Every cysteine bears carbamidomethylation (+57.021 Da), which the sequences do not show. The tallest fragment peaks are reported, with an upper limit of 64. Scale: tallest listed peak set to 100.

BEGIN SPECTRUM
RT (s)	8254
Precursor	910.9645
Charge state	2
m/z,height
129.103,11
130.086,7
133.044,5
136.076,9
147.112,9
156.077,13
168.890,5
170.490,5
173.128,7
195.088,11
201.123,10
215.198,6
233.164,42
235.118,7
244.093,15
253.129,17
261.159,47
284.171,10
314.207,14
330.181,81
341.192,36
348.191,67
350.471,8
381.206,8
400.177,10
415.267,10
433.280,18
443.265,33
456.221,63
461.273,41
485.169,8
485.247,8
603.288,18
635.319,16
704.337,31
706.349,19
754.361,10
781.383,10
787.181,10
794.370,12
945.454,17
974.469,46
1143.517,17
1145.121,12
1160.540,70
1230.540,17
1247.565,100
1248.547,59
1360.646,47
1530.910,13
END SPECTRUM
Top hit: IFSLLSGEGNVTFN(deam)GHK
Probability correct: 0.99
Chemical formula: C82H125N21O26 | Monoisotopic mass: 1819.9105 Da | Precursor error: +2.2 ppm | Share of listed intensity explained: 73% | Bonds covered: 12 of 16 | Protein: WD repeat-containing protein 3 (WDR3, Q9UNX4) | Residues: 91-107 | Species: Homo sapiens | Neutral mass: 1819.914 Da | Order taken from the database: I1-F2, G7-E8, G9-V11
Peak identities: y1 at 147.112, y2 at 284.171, y3 at 341.192, y4 at 456.221, y5 at 603.288, y6 at 704.337, y9 at 974.469, y11 at 1160.540, y12 at 1247.565, y13 at 1360.646, b2 at 261.159, b3 at 348.191, b4 at 461.273, y1-H2O at 129.103, y1-NH3 at 130.086, y12-NH3 at 1230.540, b3-H2O at 330.181, b4-H2O at 443.265, a2 at 233.164, a4 at 433.280, SL-CO internal at 173.128, GH internal at 195.088, SL internal at 201.123, GEG internal at 244.093, SLL internal at 314.207

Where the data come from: Species sampled: Homo sapiens. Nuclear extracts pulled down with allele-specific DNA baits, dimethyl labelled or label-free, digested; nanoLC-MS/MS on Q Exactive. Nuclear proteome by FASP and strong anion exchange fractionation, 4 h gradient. Recorded for this sample: strain: LoVo. The proteins had been digested by trypsin. Method used for fragmentation: HCD.